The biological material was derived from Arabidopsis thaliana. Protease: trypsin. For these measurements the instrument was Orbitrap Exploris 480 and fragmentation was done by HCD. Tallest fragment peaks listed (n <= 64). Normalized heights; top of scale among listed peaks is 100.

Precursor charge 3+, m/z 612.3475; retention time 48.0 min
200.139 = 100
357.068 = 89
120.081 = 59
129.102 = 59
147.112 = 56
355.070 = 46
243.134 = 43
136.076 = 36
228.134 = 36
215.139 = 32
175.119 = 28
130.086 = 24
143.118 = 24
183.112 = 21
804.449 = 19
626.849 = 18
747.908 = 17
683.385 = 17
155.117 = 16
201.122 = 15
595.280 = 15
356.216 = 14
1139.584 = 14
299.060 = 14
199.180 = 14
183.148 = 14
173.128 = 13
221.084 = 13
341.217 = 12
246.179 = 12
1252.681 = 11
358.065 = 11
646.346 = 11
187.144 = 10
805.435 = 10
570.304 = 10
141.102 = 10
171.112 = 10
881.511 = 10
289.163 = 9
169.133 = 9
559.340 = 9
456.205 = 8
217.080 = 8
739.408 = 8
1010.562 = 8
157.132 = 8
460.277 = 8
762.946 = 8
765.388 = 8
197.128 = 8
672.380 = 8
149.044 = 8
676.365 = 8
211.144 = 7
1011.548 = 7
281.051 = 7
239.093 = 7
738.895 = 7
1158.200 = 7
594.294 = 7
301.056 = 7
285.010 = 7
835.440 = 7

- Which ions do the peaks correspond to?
  147.112: y1 +K | 246.179: y2 +V | 173.128: y3²⁺ +V | 460.277: y4 +D | 559.340: y5 +V | 881.511: y8 +GHK | 1010.562: y9 +E | 1139.584: y10 +E | 570.304: y10²⁺ | 1252.681: y11 +L | 626.849: y11²⁺ | 683.385: y12²⁺ +I | 747.908: y13²⁺ +E | 804.449: y14²⁺ +I | 228.134: b2 +NL | 341.217: b3 +I | 1011.548: b9 | 129.102: y1-H2O | 130.086: y1-NH3 | 738.895: y13-H2O²⁺ | 739.408: y13-NH3²⁺ | 200.139: a2 | 356.216: internal LIE

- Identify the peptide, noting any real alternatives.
  - NLIEILEEGHKVDVVK [confident, 99%]

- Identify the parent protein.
  Molybdopterin synthase catalytic subunit (MOCS2, O22827), residues 7 to 22; the same sequence is also encoded elsewhere (other genes: 1).

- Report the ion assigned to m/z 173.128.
  For m/z 173.128, the assignment is y3²⁺: the last 3 residues (VVK), charge 2+.

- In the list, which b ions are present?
  b2, b3 and b9.